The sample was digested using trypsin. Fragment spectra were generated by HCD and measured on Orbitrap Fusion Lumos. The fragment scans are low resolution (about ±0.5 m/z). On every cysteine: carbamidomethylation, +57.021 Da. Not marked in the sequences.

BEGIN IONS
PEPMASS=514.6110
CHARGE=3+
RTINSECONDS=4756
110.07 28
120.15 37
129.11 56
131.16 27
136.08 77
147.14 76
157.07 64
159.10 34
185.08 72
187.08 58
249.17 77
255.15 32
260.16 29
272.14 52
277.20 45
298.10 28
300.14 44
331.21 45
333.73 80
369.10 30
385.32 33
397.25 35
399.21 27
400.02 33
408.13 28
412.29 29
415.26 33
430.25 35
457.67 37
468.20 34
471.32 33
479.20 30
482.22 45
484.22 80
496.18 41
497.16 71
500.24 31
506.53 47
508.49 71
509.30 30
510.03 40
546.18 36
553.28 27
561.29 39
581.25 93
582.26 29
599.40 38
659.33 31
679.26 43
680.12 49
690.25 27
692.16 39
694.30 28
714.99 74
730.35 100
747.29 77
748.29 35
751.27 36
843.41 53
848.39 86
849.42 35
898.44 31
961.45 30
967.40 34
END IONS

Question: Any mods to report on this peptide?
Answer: No, none.

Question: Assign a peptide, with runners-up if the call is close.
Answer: {"LACHVLTGEMVAIK": "secure"}

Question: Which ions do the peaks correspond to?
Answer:
581.25,b5+
848.39,y8+
747.29,y7+
147.14,y1+
714.99,y13++
185.08,b2+
157.07,a2+
129.11,y1-H2O+
482.22,b4+
331.21,y3+
679.26,y12++
561.29,y5+
599.40,y11++
849.42,y8+ 13C
430.25,y4+
748.29,y7+ 13C
961.45,y9+
412.29,y4-H2O+
582.26,b5+ 13C
260.16,y2+
110.07,H immonium
694.30,b6+
690.25,y6+
553.28,a5+

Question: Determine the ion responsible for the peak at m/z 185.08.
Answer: Peak m/z 185.08 -> b2+: the first 2 residues (LA), charge 1+.

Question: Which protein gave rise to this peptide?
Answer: Maternal embryonic leucine zipper kinase (Melk, Q61846), residues 27 to 40.